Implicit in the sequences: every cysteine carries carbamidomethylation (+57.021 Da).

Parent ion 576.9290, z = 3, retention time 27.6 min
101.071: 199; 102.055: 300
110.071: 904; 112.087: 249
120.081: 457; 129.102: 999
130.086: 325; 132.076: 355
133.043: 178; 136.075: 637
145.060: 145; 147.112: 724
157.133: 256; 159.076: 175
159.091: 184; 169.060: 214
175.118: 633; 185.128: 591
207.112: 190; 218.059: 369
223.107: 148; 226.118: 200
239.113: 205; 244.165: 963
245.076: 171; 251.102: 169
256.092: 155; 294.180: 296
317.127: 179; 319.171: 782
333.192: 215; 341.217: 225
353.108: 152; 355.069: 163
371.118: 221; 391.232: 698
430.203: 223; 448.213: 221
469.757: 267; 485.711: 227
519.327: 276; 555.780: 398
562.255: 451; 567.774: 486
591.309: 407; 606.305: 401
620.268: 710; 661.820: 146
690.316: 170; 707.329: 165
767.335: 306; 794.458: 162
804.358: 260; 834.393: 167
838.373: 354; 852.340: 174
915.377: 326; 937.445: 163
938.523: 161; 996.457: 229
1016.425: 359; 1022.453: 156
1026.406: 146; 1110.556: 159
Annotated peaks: Q immonium at 101.071 | a1 at 102.055 | F immonium at 120.081 | y1-H2O at 129.102 | y1-NH3 at 130.086 | y1 at 147.112 | a2 at 159.076 | b2-H2O at 169.060 | b3-H2O at 256.092 | y2 at 294.180 | b4-H2O at 371.118 | y3 at 391.232 | y8++ at 469.757 | y4 at 519.327 | y10++ at 555.780 | y11++ at 606.305 | y12-H2O++ at 661.820 | y6 at 794.458 | y10 at 1110.556
Best match: EGSDETGDGSFQKPFK
Reliability: near certain
Mods: none
Chemical formula: C74H109N19O29
Matched intensity: 32%
Bonds covered: 8 of 15
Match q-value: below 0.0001
From protein: Asparagine--tRNA ligase, cytoplasmic (LOC116293898, A0A6P8HQ84)
Measured neutral mass: 1727.765 Da
Order not fixed by the main ion series: E1-E5, G7-D8, G9-S10, F11-Q12
Likely also present: GCVAFPESCK/2 at m/z 577.75, with b2 at 218.059 | b3 at 317.127 | y5 at 620.268 | y6 at 767.335 | y7 at 838.373 | y8 at 937.445

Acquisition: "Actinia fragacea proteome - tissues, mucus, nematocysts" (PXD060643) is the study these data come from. The biological source of the sample is Actinia fragacea. The sample: material: nematocysts; extract: SDT buffer protein extract, trypsin digest. Protein digestion was performed with trypsin. Instrument = Q Exactive HF.